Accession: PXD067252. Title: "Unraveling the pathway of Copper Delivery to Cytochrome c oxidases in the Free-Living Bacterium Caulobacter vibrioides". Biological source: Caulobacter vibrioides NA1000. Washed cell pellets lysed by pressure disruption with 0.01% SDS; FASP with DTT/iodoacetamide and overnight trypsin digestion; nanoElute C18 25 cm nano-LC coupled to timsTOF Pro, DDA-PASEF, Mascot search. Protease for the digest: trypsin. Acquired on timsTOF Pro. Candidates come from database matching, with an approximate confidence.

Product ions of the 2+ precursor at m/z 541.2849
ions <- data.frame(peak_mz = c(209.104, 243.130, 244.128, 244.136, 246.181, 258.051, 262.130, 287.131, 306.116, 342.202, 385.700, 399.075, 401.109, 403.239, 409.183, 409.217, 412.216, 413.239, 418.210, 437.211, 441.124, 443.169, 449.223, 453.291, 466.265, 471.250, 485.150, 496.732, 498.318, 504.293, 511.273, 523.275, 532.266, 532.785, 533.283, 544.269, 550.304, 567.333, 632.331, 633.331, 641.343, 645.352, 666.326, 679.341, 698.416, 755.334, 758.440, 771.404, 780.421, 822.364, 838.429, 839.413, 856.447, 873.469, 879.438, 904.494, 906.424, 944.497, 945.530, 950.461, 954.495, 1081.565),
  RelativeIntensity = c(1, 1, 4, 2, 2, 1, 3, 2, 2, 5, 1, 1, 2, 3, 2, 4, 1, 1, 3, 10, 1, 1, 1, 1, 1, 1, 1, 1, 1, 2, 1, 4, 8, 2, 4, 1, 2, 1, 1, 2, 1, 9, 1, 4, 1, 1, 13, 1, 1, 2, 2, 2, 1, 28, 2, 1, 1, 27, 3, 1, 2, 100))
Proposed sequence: HADILEVER, probability 0.99
Calculated mass: 1080.5564 Da; Precursor mass error: -1.0 ppm; Matched intensity: 74%; Backbone bonds with an ion: 6 of 8; Protein match: Cytochrome P450 (CCNA_02579, A0A0H3CA52); Protein's organism: Caulobacter vibrioides; Observed mass: 1080.555 Da
Matched peaks: 209.104 = b2; 287.131 = y2-NH3; 306.116 = b3-H2O; 342.202 = int DIL; 409.217 = a4; 413.239 = int ADIL; 437.211 = b4; 532.266 = y4; 550.304 = b5; 645.352 = y5; 679.341 = b6; 758.440 = y6; 856.447 = y7-NH3; 873.469 = y7; 944.497 = y8; 1081.565 = p